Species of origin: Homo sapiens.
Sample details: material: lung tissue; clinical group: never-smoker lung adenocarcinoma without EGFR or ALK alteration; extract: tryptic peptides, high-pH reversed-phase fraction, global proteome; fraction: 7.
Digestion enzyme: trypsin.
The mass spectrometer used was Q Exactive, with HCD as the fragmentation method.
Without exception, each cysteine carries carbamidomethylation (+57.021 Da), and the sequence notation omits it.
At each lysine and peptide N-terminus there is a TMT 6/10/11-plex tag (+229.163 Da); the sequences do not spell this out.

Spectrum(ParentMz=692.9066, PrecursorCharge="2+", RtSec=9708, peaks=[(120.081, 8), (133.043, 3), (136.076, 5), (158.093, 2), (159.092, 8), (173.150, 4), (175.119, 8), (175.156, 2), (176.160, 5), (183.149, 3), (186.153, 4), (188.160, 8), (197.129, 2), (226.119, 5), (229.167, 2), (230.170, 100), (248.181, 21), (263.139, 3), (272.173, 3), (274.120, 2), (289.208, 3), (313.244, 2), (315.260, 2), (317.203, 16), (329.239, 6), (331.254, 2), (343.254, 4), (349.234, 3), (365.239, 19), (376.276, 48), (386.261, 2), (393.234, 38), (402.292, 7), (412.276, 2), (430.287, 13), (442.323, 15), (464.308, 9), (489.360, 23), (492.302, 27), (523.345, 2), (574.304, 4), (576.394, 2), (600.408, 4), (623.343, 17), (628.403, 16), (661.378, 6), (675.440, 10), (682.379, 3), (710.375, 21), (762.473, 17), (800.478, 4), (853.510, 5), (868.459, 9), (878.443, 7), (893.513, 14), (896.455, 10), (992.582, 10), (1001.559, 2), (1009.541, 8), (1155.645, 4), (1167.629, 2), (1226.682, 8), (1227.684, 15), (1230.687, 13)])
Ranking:
* YVMSWIK	0.99
PTMs: only the fixed ones
Molecular formula: C61[13C]8H107N11[15N]2O14S
Precursor mass error: -0.3 ppm
Explained intensity: 62%
Bond coverage: 6 of 6
Source protein: Methionine aminopeptidase 2 (METAP2, P50579)
Protein positions: 182-188
Species: Homo sapiens
Observed mass: 1383.799 Da
Residues whose order the peaks leave open: none
Matched peaks:
* 136.08 = imm. Y
* 159.09 = imm. W
* 230.17 = tag ion
* 274.12 = int(SW)
* 365.24 = a1
* 376.28 = y1
* 393.23 = b1
* 464.31 = a2
* 489.36 = y2
* 492.30 = b2
* 623.34 = b3
* 675.44 = y3
* 682.38 = a4
* 710.38 = b4
* 762.47 = y4
* 868.46 = a5
* 878.44 = b5-H2O
* 893.51 = y5
* 896.46 = b5
* 992.58 = y6
* 1009.54 = b6